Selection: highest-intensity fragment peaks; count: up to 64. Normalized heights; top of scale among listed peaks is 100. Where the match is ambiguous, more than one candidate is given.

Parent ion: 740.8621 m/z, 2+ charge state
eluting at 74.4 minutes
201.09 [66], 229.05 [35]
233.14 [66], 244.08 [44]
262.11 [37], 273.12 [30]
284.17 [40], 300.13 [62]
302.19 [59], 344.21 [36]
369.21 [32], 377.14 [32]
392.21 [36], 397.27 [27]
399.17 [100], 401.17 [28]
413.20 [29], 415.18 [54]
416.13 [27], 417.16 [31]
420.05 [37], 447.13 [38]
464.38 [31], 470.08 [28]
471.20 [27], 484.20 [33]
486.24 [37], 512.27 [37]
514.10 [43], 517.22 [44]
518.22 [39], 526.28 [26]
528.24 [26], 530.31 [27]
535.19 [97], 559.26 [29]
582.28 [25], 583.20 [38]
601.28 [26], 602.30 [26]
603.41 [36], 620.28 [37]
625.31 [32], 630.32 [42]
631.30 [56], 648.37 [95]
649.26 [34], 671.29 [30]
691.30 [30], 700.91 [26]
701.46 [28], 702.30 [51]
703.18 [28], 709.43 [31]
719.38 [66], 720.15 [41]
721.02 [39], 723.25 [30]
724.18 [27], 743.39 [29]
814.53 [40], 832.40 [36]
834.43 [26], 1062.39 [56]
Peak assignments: y2 +IT at 233.14 | b3 +ASN at 273.12 | b4 +F at 420.05 | b5 +D at 535.19 | b6 +I at 648.37 | b7 +A at 719.38 | b8 +L at 832.40 | b10 +DD at 1062.39 | y4-H2O at 401.17 | b5-H2O at 517.22 | b6-H2O at 630.32 | b7-H2O at 701.46 | a7 at 691.30 | b6-NH3 or y6-H2O at 631.30
Possible peptides:
1. ASNFDIALDDVSIT 0.99
PTMs: none; Theoretical neutral mass: 1479.7093 Da; Intensity explained: 28%; Precursor neutral mass: 1479.710 Da; Order taken from the database: A1-N3, V11-S12, I13-T14

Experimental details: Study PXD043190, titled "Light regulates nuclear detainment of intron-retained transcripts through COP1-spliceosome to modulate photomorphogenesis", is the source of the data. The sample comes from Arabidopsis thaliana. Sample details: genotype: DCS5 overexpression (YFP tag); treatment: immunoprecipitation bait DCS5 (YFP tag). The digest was prepared with trypsin. The fragmentation method was HCD, and the measurements were made on Orbitrap Fusion. Fragment m/z values are accurate only to about 0.5.